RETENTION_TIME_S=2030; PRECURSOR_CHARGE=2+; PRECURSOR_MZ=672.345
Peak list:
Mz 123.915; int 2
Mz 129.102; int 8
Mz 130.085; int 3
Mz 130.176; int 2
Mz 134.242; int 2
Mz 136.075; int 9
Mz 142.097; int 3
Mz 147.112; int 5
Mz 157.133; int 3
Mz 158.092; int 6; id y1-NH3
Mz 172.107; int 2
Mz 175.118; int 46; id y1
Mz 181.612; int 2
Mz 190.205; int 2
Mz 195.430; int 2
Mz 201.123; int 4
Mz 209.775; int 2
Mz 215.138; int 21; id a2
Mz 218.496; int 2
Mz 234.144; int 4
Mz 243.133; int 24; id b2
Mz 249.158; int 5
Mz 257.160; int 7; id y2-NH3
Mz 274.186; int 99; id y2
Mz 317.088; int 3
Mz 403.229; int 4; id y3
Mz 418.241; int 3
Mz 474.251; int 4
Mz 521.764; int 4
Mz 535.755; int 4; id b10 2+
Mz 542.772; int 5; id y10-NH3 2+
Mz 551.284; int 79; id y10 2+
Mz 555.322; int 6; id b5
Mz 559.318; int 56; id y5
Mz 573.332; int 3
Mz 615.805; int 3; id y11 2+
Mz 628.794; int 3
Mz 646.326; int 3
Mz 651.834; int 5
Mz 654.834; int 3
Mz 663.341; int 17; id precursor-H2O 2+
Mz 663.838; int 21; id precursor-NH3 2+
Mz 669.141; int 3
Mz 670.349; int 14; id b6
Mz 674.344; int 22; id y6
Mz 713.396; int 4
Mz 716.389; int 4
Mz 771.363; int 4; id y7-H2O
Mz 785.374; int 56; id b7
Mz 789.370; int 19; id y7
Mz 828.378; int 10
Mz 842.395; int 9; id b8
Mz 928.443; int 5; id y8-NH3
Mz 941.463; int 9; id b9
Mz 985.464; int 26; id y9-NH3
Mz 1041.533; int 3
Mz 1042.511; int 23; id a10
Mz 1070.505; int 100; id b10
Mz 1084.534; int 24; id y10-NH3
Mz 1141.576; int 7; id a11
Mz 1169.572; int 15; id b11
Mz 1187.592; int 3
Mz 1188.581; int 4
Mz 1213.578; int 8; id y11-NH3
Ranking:
1) IEVGRDDGVEVR, probability 0.99
Mods: none
Chemical formula: C55H94N18O21
Share of listed intensity explained: 85%
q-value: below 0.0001

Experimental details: The peptides result from digestion with trypsin. The peptide ions were fragmented by HCD; the mass spectrometer was Orbitrap Fusion Lumos.